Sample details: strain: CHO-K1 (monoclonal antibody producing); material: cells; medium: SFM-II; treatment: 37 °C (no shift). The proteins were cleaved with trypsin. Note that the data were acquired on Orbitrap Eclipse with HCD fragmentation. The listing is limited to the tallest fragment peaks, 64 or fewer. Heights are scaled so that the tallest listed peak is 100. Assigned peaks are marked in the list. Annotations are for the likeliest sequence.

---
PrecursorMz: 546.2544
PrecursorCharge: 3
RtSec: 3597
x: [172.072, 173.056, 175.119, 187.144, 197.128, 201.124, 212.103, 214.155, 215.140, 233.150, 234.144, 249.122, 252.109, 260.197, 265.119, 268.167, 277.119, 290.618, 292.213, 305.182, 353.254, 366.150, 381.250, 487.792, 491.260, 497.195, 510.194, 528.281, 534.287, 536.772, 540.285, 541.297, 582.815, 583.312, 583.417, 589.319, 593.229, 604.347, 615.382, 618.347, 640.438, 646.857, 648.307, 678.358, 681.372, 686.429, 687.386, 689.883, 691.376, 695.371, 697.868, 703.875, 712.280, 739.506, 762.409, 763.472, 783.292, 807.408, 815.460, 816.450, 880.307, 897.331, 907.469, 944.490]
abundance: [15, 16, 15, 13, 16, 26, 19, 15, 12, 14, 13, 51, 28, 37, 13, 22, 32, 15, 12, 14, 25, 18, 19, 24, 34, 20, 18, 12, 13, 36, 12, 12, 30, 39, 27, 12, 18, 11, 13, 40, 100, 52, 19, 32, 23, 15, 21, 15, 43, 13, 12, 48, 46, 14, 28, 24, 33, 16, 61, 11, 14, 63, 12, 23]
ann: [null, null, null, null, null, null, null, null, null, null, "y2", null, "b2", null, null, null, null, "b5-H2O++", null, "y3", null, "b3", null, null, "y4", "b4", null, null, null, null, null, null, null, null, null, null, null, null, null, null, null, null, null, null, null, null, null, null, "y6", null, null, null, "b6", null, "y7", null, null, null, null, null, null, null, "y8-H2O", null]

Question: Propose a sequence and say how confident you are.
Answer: HNNMTNYATVWASK - 99%

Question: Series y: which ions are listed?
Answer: y2, y3, y4, y6 and y7.

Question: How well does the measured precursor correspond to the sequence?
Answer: -3.1 ppm, based on a calculated m/z of 546.2561.